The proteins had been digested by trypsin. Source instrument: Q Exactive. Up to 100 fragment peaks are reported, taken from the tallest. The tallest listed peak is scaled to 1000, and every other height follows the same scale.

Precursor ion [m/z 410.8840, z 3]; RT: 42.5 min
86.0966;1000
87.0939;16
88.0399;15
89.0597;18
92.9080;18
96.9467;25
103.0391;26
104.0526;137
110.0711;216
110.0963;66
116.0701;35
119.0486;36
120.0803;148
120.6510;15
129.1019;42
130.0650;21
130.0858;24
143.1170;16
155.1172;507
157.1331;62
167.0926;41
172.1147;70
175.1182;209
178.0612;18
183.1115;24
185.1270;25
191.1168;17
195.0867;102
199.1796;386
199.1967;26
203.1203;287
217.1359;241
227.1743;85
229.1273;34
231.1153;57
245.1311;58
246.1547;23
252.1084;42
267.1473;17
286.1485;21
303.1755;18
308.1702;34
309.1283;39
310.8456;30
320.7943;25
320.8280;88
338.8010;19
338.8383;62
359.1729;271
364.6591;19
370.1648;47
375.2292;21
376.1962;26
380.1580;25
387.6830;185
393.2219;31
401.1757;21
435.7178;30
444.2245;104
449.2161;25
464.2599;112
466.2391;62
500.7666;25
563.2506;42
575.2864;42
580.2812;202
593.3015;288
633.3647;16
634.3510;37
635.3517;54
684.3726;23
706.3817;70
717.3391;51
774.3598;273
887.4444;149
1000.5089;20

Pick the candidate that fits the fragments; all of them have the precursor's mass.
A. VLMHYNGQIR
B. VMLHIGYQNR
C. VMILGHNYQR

The answer is VMILGHNYQR, option C.

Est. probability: 99%
Annotated peaks: 86.10: Imm-L/I | 104.05: Imm-M | 110.07: Imm-H | 167.09: internal-GH-CO | 175.12: y1 | 195.09: internal-GH | 203.12: a2 | 217.14: internal-MI-CO | 231.12: b2 | 245.13: internal-MI | 252.11: internal-HN | 286.15: y2-NH3 | 303.18: y2 | 308.17: internal-LGH | 309.13: internal-GHN | 359.17: y5²⁺ | 387.68: y6²⁺ | 444.22: y7²⁺ | 449.22: y3-NH3 | 466.24: y3 | 500.77: y8²⁺ | 563.25: y4-NH3 | 580.28: y4 | 717.34: y5 | 774.36: y6 | 887.44: y7
Likely interfering peptide: LLEAFAR, charge 2, m/z 410.24; its peaks: 227.17: b2 | 246.15: y2 | 393.22: y3 | 464.26: y4 | 593.30: y5 | 706.38: y6